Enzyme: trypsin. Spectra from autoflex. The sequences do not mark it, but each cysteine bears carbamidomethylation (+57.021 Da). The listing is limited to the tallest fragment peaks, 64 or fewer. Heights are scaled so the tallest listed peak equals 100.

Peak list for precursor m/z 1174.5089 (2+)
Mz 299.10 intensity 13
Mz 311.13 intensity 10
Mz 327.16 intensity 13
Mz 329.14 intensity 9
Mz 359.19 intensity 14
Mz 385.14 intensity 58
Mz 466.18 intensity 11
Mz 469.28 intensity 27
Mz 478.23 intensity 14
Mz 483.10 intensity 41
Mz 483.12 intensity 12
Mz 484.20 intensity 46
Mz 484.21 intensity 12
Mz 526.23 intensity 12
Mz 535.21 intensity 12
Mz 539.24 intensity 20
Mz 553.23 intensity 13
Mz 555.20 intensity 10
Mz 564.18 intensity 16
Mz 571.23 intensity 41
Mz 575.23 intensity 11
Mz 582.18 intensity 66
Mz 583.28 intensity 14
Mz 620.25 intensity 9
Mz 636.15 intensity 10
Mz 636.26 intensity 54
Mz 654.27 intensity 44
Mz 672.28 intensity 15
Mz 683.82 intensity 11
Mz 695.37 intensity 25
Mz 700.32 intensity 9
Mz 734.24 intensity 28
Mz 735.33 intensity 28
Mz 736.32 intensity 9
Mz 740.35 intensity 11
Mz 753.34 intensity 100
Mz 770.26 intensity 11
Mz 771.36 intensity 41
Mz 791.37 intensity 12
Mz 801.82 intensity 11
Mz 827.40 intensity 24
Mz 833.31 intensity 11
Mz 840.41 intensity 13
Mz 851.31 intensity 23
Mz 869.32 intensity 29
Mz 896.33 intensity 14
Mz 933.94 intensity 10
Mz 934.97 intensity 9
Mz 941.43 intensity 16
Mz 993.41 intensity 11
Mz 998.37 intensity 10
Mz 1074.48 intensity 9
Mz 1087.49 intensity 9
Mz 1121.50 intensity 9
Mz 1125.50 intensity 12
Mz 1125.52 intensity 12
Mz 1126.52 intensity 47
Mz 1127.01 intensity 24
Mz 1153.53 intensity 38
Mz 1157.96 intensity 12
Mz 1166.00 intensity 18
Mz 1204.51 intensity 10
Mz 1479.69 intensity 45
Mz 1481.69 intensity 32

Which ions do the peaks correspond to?
359.19 y3+, 385.14 b4-H3PO4+, 478.23 y4-H2O+, 483.12 b4+, 484.21 b5-H3PO4+, 564.18 b5-H2O+, 571.23 b6-H3PO4+, 582.18 b5+, 583.28 y5+, 672.28 b7-H3PO4+, 740.35 y13++, 770.26 b7+, 771.36 b8-H3PO4+, 827.40 y7+, 840.41 y15++, 851.31 b8-H2O+, 869.32 b8+, 941.43 y8+, 1125.52 p-H3PO4++, 1153.53 y10+, 1166.00 p-NH3++, 1479.69 y13+

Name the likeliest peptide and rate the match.
1) S(ph)AEDVSTVPTQPDNPFSHPDK - 99%

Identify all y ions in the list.
y3, y5, y7, y8, y10, y13 and y15.

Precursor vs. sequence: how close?
Theoretical m/z = 1174.5076, thus error = +1.1 ppm.

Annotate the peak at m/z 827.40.
m/z 827.40: y7+, the last 7 residues (PFSHPDK), charge 1+.